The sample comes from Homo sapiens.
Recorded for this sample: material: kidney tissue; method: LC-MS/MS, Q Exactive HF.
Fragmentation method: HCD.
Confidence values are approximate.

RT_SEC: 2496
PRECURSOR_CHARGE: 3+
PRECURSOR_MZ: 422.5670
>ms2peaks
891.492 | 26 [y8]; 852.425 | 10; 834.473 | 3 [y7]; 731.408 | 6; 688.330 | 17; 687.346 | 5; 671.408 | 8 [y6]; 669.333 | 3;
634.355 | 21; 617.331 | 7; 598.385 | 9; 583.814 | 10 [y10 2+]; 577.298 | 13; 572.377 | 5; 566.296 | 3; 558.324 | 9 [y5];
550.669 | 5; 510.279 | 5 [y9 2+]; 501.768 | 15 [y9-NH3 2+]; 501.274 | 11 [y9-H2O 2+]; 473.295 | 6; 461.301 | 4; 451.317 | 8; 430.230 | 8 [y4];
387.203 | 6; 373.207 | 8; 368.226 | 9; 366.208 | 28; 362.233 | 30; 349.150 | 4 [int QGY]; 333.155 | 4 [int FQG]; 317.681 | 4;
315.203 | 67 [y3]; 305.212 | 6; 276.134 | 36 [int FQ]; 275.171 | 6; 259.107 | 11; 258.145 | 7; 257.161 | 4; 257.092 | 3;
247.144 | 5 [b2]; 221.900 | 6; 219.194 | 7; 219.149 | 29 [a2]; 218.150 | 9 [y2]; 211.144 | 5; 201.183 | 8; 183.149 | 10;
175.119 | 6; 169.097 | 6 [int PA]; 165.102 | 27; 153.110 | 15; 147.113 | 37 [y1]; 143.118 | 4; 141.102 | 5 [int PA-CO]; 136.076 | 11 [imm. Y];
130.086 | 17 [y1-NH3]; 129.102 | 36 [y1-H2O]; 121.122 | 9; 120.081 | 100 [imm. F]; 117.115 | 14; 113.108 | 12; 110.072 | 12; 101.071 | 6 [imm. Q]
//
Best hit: VFQGYLKDPAK
Certainty: confident, 99%
PTMs: none | Theoretical neutral mass: 1264.6816 Da | Precursor error: -1.9 ppm | Backbone bonds with an ion: 10 of 10 | Protein match: Long-chain-fatty-acid--CoA ligase 1 (ACSL1, P33121) | Taxon: Homo sapiens | Measured neutral mass: 1264.679 Da | Order not fixed by the main ion series: none